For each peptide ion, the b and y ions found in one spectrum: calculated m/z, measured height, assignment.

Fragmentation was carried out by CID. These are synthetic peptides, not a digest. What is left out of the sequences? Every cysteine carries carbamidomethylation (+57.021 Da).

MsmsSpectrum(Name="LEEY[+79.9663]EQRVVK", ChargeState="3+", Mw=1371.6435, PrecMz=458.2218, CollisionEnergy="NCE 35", peaks={147.113: (1, "y1"), 243.134: (14, "b2"), 246.181: (2, "y2"), 315.208: (8, "y5++"), 345.250: (2, "y3"), 372.177: (2, "b3"), 379.730: (6, "y6++"), 501.351: (9, "y4"), 514.708: (3, "b7++"), 564.242: (4, "b8++"), 565.766: (100, "y8++"), 613.776: (2, "b9++"), 629.409: (3, "y5"), 630.287: (25, "y9++"), 744.249: (2, "b5")})

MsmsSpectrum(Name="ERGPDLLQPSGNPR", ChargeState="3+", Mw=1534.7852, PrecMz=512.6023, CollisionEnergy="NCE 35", peaks={272.172: (3, "y2"), 314.164: (64, "y6++"), 334.672: (2, "b6++"), 378.193: (10, "y7++"), 391.214: (18, "b7++"), 434.735: (3, "y8++"), 443.236: (5, "y4"), 455.243: (94, "b8++"), 491.277: (1, "y9++"), 503.769: (9, "b9++"), 530.268: (5, "y5"), 547.285: (3, "b10++"), 555.252: (1, "b5"), 627.321: (100, "y6"), 668.336: (8, "b6"), 755.379: (5, "y7"), 781.420: (13, "b7"), 909.479: (24, "b8")})

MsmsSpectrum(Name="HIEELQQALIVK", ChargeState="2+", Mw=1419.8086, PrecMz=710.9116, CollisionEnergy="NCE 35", peaks={246.181: (5, "y2"), 251.150: (19, "b2"), 359.265: (7, "y3"), 375.693: (2, "b6++"), 380.193: (3, "b3"), 439.722: (7, "b7++"), 472.349: (6, "y4"), 475.241: (13, "b8++"), 509.235: (8, "b4"), 531.783: (18, "b9++"), 543.386: (6, "y5"), 588.325: (8, "b10++"), 622.320: (12, "b5"), 637.859: (2, "b11++"), 642.382: (4, "y11++"), 671.445: (9, "y6"), 750.378: (6, "b6"), 799.504: (13, "y7"), 878.437: (7, "b7"), 912.588: (15, "y8"), 949.474: (16, "b8"), 1041.630: (19, "y9"), 1062.558: (24, "b9"), 1170.673: (100, "y10"), 1175.642: (21, "b10"), 1274.710: (10, "b11"), 1283.757: (13, "y11")})

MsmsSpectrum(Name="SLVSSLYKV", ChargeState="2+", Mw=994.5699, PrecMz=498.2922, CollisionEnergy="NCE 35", peaks={201.123: (40, "b2"), 246.181: (14, "y2"), 300.192: (21, "b3"), 387.224: (6, "b4"), 398.234: (13, "y7++"), 409.245: (13, "y3"), 439.753: (100, "b8++"), 454.776: (2, "y8++"), 474.256: (3, "b5"), 522.329: (6, "y4"), 587.340: (10, "b6"), 609.361: (11, "y5"), 696.393: (59, "y6"), 750.403: (34, "b7"), 795.461: (78, "y7"), 878.498: (40, "b8")})

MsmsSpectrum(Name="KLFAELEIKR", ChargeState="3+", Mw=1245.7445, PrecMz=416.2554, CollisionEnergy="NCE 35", peaks={175.119: (10, "y1"), 208.653: (18, "y3++"), 242.186: (4, "b2"), 273.174: (2, "y4++"), 303.214: (10, "y2"), 329.716: (64, "y5++"), 389.255: (1, "b3"), 394.237: (5, "y6++"), 416.298: (1, "y3"), 429.756: (17, "y7++"), 460.292: (2, "b4"), 503.290: (91, "y8++"), 545.341: (16, "y4"), 559.832: (100, "y9++"), 589.334: (17, "b5"), 658.425: (8, "y5"), 702.419: (3, "b6"), 787.467: (5, "y6"), 831.461: (5, "b7"), 858.504: (6, "y7")})

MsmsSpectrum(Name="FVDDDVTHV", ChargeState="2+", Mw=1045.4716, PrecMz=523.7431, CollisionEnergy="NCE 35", peaks={247.144: (23, "b2"), 255.145: (1, "y2"), 356.193: (21, "y3"), 362.171: (4, "b3"), 450.209: (5, "y8++"), 455.261: (32, "y4"), 465.204: (24, "b8++"), 477.198: (5, "b4"), 570.288: (4, "y5"), 592.225: (21, "b5"), 685.315: (8, "y6"), 691.293: (19, "b6"), 800.342: (100, "y7"), 899.411: (3, "y8"), 929.400: (2, "b8")})

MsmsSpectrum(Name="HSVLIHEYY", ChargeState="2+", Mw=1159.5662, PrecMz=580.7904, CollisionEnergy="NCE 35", peaks={182.081: (5, "y1"), 225.098: (8, "b2"), 275.671: (2, "b5++"), 324.167: (3, "b3"), 344.200: (11, "b6++"), 345.145: (21, "y2"), 408.722: (84, "b7++"), 437.251: (6, "b4"), 474.187: (3, "y3"), 490.253: (100, "b8++"), 550.335: (16, "b5"), 611.246: (15, "y4"), 687.394: (17, "b6"), 724.330: (5, "y5"), 816.436: (23, "b7"), 837.414: (4, "y6"), 936.483: (10, "y7"), 979.500: (2, "b8"), 1023.515: (9, "y8")})

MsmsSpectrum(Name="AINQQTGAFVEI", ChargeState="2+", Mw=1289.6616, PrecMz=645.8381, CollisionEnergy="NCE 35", peaks={261.145: (29, "y2"), 360.213: (21, "y3"), 427.230: (71, "b4"), 507.281: (82, "y4"), 555.289: (44, "b5"), 578.318: (12, "y5"), 635.340: (38, "y6"), 656.336: (15, "b6"), 713.358: (6, "b7"), 736.388: (44, "y7"), 784.395: (76, "b8"), 864.446: (15, "y8"), 931.463: (62, "b9"), 992.505: (6, "y9"), 1030.532: (100, "b10"), 1106.548: (3, "y10"), 1159.574: (18, "b11")})

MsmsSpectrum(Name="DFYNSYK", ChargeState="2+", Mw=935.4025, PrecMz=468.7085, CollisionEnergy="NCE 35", peaks={263.103: (28, "b2"), 310.176: (2, "y2"), 397.208: (3, "y3"), 411.195: (2, "y6++"), 426.166: (5, "b3"), 511.251: (14, "y4"), 540.209: (1, "b4"), 674.314: (100, "y5"), 790.304: (1, "b6")})

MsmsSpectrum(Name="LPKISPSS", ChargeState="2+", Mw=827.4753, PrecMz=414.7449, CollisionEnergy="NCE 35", peaks={193.082: (3, "y2"), 211.144: (7, "b2"), 270.181: (3, "b5++"), 290.135: (18, "y3"), 309.676: (4, "y6++"), 318.708: (7, "b6++"), 339.239: (12, "b3"), 358.203: (100, "y7++"), 362.224: (43, "b7++"), 377.167: (9, "y4"), 452.323: (7, "b4"), 490.251: (2, "y5"), 539.355: (19, "b5"), 618.346: (28, "y6"), 636.408: (4, "b6"), 715.398: (53, "y7"), 723.440: (22, "b7")})

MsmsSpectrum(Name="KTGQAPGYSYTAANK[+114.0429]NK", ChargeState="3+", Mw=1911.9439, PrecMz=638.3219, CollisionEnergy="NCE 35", peaks={230.150: (2, "b2"), 243.637: (3, "b5++"), 261.156: (11, "y2"), 287.171: (4, "b3"), 344.690: (4, "y5++"), 380.209: (11, "y6++"), 402.206: (1, "b8++"), 415.230: (7, "b4"), 430.733: (25, "y7++"), 445.722: (5, "b9++"), 486.267: (47, "b5"), 503.294: (25, "y3"), 512.265: (15, "y8++"), 527.254: (9, "b10++"), 555.781: (11, "y9++"), 577.777: (32, "b11++"), 583.320: (3, "b6"), 613.296: (31, "b12++"), 617.337: (60, "y4"), 648.815: (2, "b13++"), 688.374: (100, "y5"), 705.836: (17, "b14++"), 714.349: (21, "y12++"), 749.868: (3, "y13++"), 759.411: (62, "y6"), 803.405: (17, "b8"), 813.897: (2, "y14++"), 826.905: (33, "b15++"), 842.408: (6, "y15++"), 860.458: (40, "y7"), 883.926: (39, "b16++"), 890.437: (19, "b9"), 892.932: (24, "y16++"), 1023.522: (5, "y8"), 1053.500: (18, "b10"), 1110.554: (4, "y9"), 1154.548: (4, "b11"), 1225.585: (4, "b12"), 1296.622: (1, "b13"), 1427.691: (2, "y12")})

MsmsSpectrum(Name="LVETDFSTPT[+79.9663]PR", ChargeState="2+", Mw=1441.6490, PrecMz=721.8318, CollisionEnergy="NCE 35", peaks={213.160: (5, "b2"), 272.172: (24, "y2"), 342.202: (20, "b3"), 369.663: (2, "y6++"), 443.250: (20, "b4"), 453.186: (13, "y3"), 500.710: (7, "y8++"), 550.238: (100, "y4"), 551.234: (30, "y9++"), 558.277: (34, "b5"), 615.756: (38, "y10++"), 651.286: (76, "y5"), 665.290: (22, "y11++"), 705.345: (73, "b6"), 738.318: (61, "y6"), 792.377: (28, "b7"), 885.387: (49, "y7"), 893.425: (27, "b8"), 990.478: (6, "b9"), 1000.414: (44, "y8"), 1101.461: (37, "y9"), 1171.492: (7, "b10"), 1230.504: (29, "y10")})

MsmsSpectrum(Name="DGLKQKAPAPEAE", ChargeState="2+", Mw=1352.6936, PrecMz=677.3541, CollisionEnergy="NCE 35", peaks={219.098: (2, "y2"), 286.140: (3, "b3"), 348.140: (1, "y3"), 414.235: (7, "b4"), 419.743: (1, "b8++"), 445.193: (100, "y4"), 455.261: (2, "b9++"), 503.788: (4, "b10++"), 516.230: (7, "y5"), 534.788: (21, "y10++"), 542.293: (26, "b5"), 568.309: (30, "b11++"), 591.330: (4, "y11++"), 603.828: (59, "b12++"), 613.283: (69, "y6"), 619.841: (47, "y12++"), 670.388: (8, "b6"), 684.320: (16, "y7"), 741.425: (37, "b7"), 812.415: (35, "y8"), 838.478: (6, "b8"), 909.515: (88, "b9"), 940.473: (29, "y9"), 1068.568: (6, "y10"), 1135.611: (2, "b11")})

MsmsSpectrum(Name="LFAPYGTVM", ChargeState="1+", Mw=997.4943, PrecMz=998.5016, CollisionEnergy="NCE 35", peaks={592.313: (6, "b5"), 649.334: (16, "b6"), 667.312: (100, "y6"), 738.349: (35, "y7"), 750.382: (15, "b7"), 849.451: (44, "b8")})